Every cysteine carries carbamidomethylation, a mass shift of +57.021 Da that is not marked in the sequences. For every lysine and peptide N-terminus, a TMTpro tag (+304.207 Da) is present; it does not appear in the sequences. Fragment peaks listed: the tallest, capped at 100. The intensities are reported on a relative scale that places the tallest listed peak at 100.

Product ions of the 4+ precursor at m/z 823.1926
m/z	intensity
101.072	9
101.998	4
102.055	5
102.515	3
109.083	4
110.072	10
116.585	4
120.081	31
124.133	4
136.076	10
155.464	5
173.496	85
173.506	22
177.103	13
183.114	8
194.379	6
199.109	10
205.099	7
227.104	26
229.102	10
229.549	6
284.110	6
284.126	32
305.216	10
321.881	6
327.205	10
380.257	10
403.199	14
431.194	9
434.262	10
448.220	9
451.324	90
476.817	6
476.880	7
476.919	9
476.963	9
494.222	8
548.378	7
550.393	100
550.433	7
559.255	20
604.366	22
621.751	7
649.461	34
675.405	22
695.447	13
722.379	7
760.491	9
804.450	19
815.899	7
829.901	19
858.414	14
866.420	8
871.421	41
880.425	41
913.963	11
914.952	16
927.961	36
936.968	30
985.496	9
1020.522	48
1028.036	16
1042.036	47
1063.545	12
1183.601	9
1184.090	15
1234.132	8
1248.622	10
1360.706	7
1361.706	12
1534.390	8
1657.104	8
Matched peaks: imm Q 101.072, imm E 102.055, imm H 110.072, imm F 120.081, internal GF-CO 177.103, internal EP-CO 199.109, internal GF 205.099, internal EP 227.104, internal PM 229.102, internal PEG 284.126, cleaved tag 305.216, internal QVV 327.205, internal PEGF 431.194, b1 434.262, y1 451.324, y2 550.393, internal PEGFQ 559.255, b3 604.366, y3 649.461, b4 675.405, y4-NH3 760.491, b5 804.450, b12^2 829.901, b13-H2O^2 871.421, b13^2 880.425, b14-H2O^2 927.961, b14^2 936.968, b15^2 985.496, b7 1020.522, b16^2 1042.036, b19^2 1183.601, b9 1248.622, b10 1361.706
Proposed peptide: EGLAESEPMICHTLPLPEGFQVVK - 99%
Mods: only the fixed ones
Chemical formula: C135[13C]14H239N31[15N]4O43S2
Calculated monoisotopic mass: 3288.7384 Da
Error: +0.9 ppm
Intensity explained: 66%
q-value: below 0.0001
Source protein: Transcriptional repressor CTCF (Ctcf, Q61164)
Residues: 145-168
Protein's organism: Mus musculus
Residues whose order the peaks leave open: G2-L3, S6-E7, P8-M9, C11-H12, P17-G19, F20-Q21

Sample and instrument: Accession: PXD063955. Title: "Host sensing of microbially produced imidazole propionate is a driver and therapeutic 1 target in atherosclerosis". Species: Mus musculus. The enzyme used for digestion was trypsin. Acquisition: HCD on Orbitrap Fusion.